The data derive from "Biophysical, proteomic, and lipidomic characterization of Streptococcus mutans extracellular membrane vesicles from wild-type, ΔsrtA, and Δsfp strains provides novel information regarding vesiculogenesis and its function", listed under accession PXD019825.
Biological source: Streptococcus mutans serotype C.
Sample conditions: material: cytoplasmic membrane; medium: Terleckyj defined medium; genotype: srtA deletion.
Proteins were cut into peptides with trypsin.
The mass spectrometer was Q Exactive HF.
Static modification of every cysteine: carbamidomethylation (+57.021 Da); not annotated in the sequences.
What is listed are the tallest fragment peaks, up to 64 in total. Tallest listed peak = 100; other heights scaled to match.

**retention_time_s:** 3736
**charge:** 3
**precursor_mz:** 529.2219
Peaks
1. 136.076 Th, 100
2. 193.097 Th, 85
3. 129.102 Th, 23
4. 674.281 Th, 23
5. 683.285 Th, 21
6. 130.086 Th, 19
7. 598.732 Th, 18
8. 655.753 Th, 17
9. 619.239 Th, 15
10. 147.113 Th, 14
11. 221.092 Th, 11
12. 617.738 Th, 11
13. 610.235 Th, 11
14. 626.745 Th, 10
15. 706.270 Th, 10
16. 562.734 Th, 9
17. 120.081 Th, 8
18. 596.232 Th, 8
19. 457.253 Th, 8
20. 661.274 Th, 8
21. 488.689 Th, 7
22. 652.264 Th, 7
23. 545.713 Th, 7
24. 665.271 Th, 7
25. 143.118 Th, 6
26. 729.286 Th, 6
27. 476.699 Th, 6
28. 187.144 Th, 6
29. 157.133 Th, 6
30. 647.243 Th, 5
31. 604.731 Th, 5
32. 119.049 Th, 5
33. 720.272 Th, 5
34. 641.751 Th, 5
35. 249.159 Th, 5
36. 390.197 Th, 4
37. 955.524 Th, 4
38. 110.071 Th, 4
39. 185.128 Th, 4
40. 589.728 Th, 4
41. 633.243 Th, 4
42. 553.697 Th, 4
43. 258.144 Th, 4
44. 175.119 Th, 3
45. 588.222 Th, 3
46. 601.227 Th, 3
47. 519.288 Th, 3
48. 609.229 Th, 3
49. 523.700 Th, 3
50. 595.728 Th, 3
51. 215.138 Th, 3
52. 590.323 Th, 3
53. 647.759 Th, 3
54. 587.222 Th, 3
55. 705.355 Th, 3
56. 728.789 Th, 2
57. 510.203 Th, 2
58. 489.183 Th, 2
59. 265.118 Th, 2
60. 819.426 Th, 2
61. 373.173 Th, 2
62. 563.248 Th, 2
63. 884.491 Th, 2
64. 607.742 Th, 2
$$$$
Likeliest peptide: unknown
Neutral mass: 1584.644 Da